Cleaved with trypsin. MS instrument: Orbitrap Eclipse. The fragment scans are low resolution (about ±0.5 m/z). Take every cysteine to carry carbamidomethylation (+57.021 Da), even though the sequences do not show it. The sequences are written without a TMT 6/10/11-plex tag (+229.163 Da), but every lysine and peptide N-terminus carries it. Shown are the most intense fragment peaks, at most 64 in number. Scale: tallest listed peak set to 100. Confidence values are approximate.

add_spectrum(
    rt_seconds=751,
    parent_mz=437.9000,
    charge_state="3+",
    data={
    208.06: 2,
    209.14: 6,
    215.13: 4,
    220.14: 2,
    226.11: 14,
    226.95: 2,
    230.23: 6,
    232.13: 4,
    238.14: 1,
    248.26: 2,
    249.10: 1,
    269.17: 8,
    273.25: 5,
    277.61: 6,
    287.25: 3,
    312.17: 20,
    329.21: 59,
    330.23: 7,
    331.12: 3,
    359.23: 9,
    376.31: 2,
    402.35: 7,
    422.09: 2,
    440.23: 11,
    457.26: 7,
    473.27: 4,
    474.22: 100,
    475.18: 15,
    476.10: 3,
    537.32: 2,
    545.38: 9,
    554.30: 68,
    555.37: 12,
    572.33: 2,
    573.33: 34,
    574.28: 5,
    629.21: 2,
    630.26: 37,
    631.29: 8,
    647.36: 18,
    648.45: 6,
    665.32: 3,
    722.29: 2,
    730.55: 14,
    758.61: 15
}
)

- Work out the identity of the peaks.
  232.13 = y2, 329.21 = y3, 457.26 = y4, 554.30 = y5, 277.61 = y5(2+), 359.23 = b1, 474.22 = b2, 573.33 = b3, 630.26 = b4, 215.13 = y2-NH3, 312.17 = y3-NH3, 440.23 = y4-NH3, 537.32 = y5-NH3, 665.32 = y6-NH3, 545.38 = a3, 475.18 = b2 isotope, 555.37 = y5 isotope, 574.28 = b3 isotope, 631.29 = b4 isotope

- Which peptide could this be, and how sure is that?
  EDVGQPQPGR
Match confidence: 0.99
Close rivals: none close

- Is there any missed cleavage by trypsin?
  No, none.

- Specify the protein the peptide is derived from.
  Transgelin-2 (Tagln2, Q9WVA4), residues 40 to 49.

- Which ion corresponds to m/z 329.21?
  m/z 329.21 is assigned as y3, that is, the last 3 residues (PGR), charge 1+.

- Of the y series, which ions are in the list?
  y2, y3, y4 and y5.